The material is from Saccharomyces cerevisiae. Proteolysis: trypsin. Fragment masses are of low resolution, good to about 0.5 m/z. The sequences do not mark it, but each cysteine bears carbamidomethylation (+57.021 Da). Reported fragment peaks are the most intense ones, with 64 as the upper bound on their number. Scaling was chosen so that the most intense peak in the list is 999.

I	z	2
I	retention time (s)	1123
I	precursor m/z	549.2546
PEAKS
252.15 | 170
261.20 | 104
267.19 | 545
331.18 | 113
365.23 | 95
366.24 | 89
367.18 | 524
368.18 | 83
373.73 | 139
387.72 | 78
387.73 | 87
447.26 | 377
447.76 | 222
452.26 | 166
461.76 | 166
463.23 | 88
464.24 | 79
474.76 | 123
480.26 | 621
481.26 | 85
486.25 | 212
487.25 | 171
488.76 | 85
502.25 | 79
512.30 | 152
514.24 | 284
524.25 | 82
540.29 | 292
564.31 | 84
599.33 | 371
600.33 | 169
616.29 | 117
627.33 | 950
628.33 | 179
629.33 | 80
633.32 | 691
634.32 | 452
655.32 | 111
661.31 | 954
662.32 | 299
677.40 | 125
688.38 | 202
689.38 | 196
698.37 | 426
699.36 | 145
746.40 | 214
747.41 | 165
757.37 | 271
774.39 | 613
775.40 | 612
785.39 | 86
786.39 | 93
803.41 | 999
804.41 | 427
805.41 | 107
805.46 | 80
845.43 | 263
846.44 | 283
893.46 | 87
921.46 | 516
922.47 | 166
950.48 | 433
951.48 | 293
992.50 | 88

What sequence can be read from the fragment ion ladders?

Given a precursor m/z of 549.2546 and a charge of 2+, the neutral mass equals 1096.495 Da.

The y series is read from the C-terminus and starts from water plus a proton (19.018):
y? 688.38: +669.36 = an open gap
y? 803.41: +115.03 = D
y? 950.48: +147.07 = F
MH+ minus the last y ion: 147.02 = F

b series, N-terminal residue first, counted from a proton (1.007):
b? 524.25: +523.24 = an open gap
b? 661.31: +137.06 = H
b? 774.39: +113.08 = L/I
b? 921.46: +147.07 = F
b? 992.50: +71.04 = A
Remainder from the last b ion to MH+ minus water: 86.99 = S

Across the two ladders, b 524.25 to the complement of y 688.38: 114.12 = N

Assigned peptide FFDNHIFAS, theoretical mass 1096.498 Da. Caveat: nothing in these steps tells L from I.

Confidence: 99%
Annotated peaks:
- 267.19: a_2
- 387.72: b_6^2
- 524.25: b_4
- 540.29: prec-H2O^2
- 661.31: b_5
- 662.32: b_5 isotope
- 688.38: y_6
- 746.40: a_6
- 757.37: b_6-NH3
- 774.39: b_6
- 785.39: y_7-H2O
- 786.39: y_7-NH3
- 803.41: y_7
- 804.41: y_7 isotope
- 893.46: a_7
- 921.46: b_7
- 922.47: b_7 isotope
- 950.48: y_8
- 951.48: y_8 isotope
- 992.50: b_8